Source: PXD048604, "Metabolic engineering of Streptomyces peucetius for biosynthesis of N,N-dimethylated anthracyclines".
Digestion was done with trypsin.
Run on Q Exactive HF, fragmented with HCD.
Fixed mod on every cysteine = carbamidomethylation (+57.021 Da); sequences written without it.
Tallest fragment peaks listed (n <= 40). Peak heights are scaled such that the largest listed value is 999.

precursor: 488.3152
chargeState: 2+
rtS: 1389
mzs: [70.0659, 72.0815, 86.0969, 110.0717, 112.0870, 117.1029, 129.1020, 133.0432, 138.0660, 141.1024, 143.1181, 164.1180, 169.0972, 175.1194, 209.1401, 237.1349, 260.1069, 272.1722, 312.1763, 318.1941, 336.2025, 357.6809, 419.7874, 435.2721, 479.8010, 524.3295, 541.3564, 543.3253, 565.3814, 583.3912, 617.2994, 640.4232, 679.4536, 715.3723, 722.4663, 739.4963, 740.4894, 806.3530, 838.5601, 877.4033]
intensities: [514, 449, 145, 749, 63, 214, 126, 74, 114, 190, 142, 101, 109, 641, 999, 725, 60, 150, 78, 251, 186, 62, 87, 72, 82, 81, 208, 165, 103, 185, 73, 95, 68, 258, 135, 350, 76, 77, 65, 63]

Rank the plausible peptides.
HVVVPLRR - near certain

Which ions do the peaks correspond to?
a2 (209.1401); imm. H (110.0717); b2 (237.1349); y1 (175.1194); imm. P (70.0659); imm. V (72.0815); y6 (739.4963); b3-H2O (318.1941); y4 (541.3564); b3 (336.2025); imm. L/I (86.0969); y6-NH3 (722.4663); y5 (640.4232); y7++ (419.7874); prec-NH3++ (479.8010); y4-NH3 (524.3295); b4 (435.2721); y7 (838.5601); imm. R-NH3 (112.0870)

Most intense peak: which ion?
m/z 209.1401 represents a2, namely the first 2 residues (HV), charge 1+, minus CO.

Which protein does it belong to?
NAD(P)/FAD-dependent oxidoreductase (OGH68_17245, A0ABY6IB34), residues 78 to 85; it is shared, with other genes numbering 1.